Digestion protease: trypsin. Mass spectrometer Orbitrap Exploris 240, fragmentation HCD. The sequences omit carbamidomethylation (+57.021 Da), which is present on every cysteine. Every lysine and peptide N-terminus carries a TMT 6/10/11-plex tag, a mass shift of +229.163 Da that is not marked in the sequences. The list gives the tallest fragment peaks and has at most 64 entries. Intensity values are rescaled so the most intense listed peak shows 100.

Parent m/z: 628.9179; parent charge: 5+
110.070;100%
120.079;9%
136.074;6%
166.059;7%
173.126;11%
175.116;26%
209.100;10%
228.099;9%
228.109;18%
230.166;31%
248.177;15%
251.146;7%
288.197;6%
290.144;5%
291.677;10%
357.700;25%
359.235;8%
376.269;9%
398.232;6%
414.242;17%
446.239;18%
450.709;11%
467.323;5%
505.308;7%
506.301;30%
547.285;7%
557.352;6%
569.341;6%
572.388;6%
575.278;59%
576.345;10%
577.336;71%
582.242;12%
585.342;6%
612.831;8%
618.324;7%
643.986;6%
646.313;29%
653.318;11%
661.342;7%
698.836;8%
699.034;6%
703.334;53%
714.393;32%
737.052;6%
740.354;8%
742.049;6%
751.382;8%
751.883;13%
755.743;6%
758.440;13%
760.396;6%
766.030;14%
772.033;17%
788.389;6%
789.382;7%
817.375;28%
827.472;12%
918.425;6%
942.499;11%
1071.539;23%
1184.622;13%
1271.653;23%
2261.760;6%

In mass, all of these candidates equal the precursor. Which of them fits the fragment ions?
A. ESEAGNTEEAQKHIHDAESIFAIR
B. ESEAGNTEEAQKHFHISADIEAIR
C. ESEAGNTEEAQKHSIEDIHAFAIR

Candidate C.

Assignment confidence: secure, 99%
Peak annotations:
175.12 y1
288.20 y2
359.24 y3
506.30 y4
577.34 y5
714.39 y6
357.70 y6^2+
827.47 y7
414.24 y7^2+
942.50 y8
1071.54 y9
1184.62 y10
1271.65 y11
446.24 b2
575.28 b3
646.31 b4
703.33 b5
817.38 b6
918.43 b7
772.03 b17^3+
547.29 a3
789.38 a6
209.10 int. HA
251.15 int. IH
290.14 int. AFA
557.35 int. AQK
110.07 imm(H)
120.08 imm(F)
230.17 intact tag